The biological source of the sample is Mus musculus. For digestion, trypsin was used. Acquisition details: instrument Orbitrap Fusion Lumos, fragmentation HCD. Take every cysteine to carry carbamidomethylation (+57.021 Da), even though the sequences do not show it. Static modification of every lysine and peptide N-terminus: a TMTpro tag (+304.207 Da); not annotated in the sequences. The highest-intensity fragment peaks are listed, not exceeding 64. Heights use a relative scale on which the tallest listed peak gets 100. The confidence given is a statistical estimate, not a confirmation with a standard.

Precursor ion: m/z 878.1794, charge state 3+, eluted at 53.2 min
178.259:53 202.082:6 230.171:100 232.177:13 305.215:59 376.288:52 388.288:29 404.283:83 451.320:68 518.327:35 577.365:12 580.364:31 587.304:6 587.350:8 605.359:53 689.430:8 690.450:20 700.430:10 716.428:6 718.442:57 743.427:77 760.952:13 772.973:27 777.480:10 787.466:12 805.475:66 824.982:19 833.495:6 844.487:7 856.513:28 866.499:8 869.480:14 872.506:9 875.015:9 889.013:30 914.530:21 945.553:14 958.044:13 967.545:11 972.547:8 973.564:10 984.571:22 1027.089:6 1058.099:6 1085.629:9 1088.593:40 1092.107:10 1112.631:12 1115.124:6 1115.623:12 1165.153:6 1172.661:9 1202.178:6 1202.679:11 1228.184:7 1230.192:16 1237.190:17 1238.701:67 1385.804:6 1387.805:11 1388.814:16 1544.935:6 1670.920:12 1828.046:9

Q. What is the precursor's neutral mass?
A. 2631.516 Da, calculated as (m/z − 1.00728) × 3.

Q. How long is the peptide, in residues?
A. It contains 15 residues.

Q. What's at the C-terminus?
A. The residue is lysine (K).

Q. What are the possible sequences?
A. VNSLSPADKQQIYEK
Match probability: 99%

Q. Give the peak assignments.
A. 202.082 = NS internal, 305.215 = whole tag, 376.288 = a1, 404.283 = b1, 451.320 = y1, 518.327 = b2, 577.365 = a3, 580.364 = y2, 587.350 = b3-H2O, 605.359 = b3, 689.430 = KQQ internal, 690.450 = a4, 700.430 = b4-H2O, 716.428 = PADK internal, 718.442 = b4, 743.427 = y3, 760.952 = b9++, 772.973 = y7++, 777.480 = a5, 787.466 = b5-H2O, 805.475 = b5, 824.982 = b10++, 844.487 = PADKQ internal, 856.513 = y4, 872.506 = prec-NH3+++, 889.013 = b11++, 914.530 = y10++, 945.553 = b12++, 958.044 = y11++, 967.545 = y5-NH3, 972.547 = PADKQQ internal, 973.564 = b7, 984.571 = y5, 1027.089 = b13++, 1058.099 = y13++, 1088.593 = b8, 1112.631 = y6, 1115.124 = y14++, 1115.623 = y14++ isotope, 1544.935 = y7, 1828.046 = y10

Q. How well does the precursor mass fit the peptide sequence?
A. Theory gives m/z 878.1757; the error is then +4.2 ppm.

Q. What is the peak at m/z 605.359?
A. It is b3 at m/z 605.359: the first 3 residues (VNS), charge 1+.

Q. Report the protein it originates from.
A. Presequence protease, mitochondrial (Pitrm1, Q8K411), residues 526 to 540.

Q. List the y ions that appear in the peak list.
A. y1, y2, y3, y4, y5, y6, y7, y10, y11, y13 and y14.